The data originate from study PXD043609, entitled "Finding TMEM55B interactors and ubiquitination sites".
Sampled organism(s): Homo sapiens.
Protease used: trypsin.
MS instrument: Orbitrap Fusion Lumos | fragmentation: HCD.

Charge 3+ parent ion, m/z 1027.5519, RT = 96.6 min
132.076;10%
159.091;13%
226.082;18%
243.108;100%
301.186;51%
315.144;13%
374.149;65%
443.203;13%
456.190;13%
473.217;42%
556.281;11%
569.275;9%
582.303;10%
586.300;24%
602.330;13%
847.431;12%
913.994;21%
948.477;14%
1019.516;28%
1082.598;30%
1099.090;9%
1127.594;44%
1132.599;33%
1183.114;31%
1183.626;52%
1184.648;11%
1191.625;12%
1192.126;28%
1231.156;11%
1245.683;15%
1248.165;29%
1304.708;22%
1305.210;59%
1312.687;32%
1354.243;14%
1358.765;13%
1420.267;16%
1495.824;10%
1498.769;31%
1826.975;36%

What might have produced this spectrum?
NQMVLLQGGEALPFSHLILATGSTGPFPGK - 0.90

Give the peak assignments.
226.082 b2-NH3, 243.108 b2, 301.186 y3, 374.149 b3, 456.190 b4-NH3, 473.217 b4, 569.275 b5-NH3, 582.303 PFSHL internal, 586.300 b5, 602.330 y6, 847.431 y9, 913.994 y18²⁺, 948.477 y10, 1019.516 y11, 1099.090 y22²⁺, 1127.594 y23²⁺, 1132.599 y12, 1183.114 y24-NH3²⁺, 1183.626 y24-NH3²⁺ M+1, 1191.625 y24²⁺, 1192.126 y24²⁺ M+1, 1231.156 b24-H2O²⁺, 1245.683 y13, 1248.165 y25²⁺, 1304.708 y26²⁺, 1305.210 y26²⁺ M+1, 1354.243 y27²⁺, 1358.765 y14, 1495.824 y15, 1498.769 b14, 1826.975 y18

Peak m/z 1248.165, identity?
The signal at m/z 1248.165 corresponds to y25²⁺, namely the last 25 residues (LQGGEALPFSHLILATGSTGPFPGK), charge 2+.